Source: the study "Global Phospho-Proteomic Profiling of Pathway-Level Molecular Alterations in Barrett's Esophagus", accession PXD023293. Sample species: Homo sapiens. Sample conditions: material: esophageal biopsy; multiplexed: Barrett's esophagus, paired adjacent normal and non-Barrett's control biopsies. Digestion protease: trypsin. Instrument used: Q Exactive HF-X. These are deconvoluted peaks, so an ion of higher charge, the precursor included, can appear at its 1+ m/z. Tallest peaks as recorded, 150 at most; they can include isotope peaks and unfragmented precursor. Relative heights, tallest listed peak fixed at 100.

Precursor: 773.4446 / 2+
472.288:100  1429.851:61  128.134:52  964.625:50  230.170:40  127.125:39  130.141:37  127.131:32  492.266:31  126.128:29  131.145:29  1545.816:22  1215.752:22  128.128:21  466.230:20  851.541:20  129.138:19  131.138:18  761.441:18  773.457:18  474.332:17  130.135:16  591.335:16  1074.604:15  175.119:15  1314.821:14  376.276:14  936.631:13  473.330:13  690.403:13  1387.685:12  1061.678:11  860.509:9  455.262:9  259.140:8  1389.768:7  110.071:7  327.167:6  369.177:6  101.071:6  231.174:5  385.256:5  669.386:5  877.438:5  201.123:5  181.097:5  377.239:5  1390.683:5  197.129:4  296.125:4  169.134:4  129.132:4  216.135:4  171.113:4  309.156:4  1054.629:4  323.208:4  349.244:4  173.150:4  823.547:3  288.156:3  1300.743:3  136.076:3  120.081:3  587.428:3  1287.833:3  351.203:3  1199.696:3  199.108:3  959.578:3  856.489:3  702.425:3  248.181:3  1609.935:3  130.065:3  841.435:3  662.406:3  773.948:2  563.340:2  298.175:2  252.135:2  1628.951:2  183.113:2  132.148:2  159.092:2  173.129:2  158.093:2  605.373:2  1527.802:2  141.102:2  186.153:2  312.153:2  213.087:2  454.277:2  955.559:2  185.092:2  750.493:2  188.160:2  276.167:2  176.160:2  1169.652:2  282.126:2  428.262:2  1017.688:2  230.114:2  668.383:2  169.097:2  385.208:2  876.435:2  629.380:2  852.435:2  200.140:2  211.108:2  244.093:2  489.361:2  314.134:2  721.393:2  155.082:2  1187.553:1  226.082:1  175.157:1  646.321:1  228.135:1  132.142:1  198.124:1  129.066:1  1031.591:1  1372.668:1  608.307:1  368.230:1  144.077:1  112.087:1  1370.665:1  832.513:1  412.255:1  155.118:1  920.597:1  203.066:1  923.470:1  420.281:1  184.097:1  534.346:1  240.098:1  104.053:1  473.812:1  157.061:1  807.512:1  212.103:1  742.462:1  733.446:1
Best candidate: [+229.1629]-FDVVAVVDPVTR
Match probability: 0.99
Formula: C68[13C]4H117N16[15N]O20
Error: -1.2 ppm
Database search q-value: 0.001
Protein: UDP-glucose:glycoprotein glucosyltransferase 1 (UGGT1, Q9NYU2)
Protein positions: 987-998
Organism: Homo sapiens
Neutral mass: 1544.875 Da
Cleavage: one end was not made by the enzyme
Residues the ladder does not order: P9-V10
Ion assignments:
y4: 472.288
tag reporter: 128.134
intact tag: 230.170
tag reporter: 127.125
tag reporter: 130.141
tag reporter: 127.131
b2: 492.266
tag reporter: 126.128
tag reporter: 131.145
tag reporter: 128.128
tag reporter: 129.138
tag reporter: 131.138
b5: 761.441
tag reporter: 130.135
b3: 591.335
b8: 1074.604
y1: 175.119
b4: 690.403
b6: 860.509
y4-NH3: 455.262
y2-NH3: 259.140
intact tag isotope: 231.174
b1: 377.239
tag reporter: 129.132
y10: 1054.629
a1: 349.244
imm. F: 120.081
b7: 959.578
y8: 856.489
a4: 662.406
a3: 563.340
int PVT: 298.175
tag reporter isotope: 132.148
y1-NH3: 158.093
int VDP: 312.153
y4-H2O: 454.277
y9: 955.559
y2: 276.167
y11: 1169.652
int DVVA: 385.208
tag reporter isotope: 132.142
imm. R-NH3: 112.087
a6: 832.513
a5: 733.446